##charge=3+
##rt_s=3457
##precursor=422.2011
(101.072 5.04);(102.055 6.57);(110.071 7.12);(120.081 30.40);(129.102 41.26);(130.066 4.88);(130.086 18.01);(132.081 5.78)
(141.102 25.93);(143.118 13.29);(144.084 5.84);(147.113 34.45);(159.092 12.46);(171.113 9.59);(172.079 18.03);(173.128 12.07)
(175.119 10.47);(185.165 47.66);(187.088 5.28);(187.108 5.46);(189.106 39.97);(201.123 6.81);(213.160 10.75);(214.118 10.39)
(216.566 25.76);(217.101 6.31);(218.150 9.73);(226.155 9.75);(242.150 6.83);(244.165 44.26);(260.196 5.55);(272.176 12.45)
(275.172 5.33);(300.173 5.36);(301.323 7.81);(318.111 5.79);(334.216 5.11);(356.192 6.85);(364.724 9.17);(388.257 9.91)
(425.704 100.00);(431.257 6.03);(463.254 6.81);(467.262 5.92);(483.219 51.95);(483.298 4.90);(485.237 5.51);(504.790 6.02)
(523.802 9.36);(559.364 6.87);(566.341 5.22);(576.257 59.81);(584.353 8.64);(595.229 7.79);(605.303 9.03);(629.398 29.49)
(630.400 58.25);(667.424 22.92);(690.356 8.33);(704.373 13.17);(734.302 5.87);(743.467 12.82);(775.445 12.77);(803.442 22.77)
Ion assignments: 175.119 y1; 595.229 y5; 425.704 y7²⁺; 483.219 y8²⁺; 576.257 y9²⁺; 300.173 b2; 734.302 y6-NH3; 485.237 b8-H2O²⁺; 272.176 a2; 318.111 internal EGM; 102.055 immonium E; 159.092 immonium W
Putative peptide: LWDVREGMCR
Match probability: 95%
Modified residues: none | Formula: C53H85N17O15S2 | Error: -3.0 ppm | Bonds covered: 5 of 9 | Protein match: Guanine nucleotide-binding protein G(I)/G(S)/G(T) subunit beta-1 (Gnb1, P62874) | Taxon: Mus musculus | Residues the ladder does not order: V4-R5, E6-C9

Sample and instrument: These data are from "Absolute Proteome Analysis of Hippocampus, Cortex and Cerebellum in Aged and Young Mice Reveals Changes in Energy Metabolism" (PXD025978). Sample organism: Mus musculus. Conditions of this sample: strain: C57BL/10J; extract: SDS lysate, MED FASP LysC and trypsin digest. The protein sample was treated with trypsin for digestion. Instrument: Q Exactive HF; fragmentation: HCD.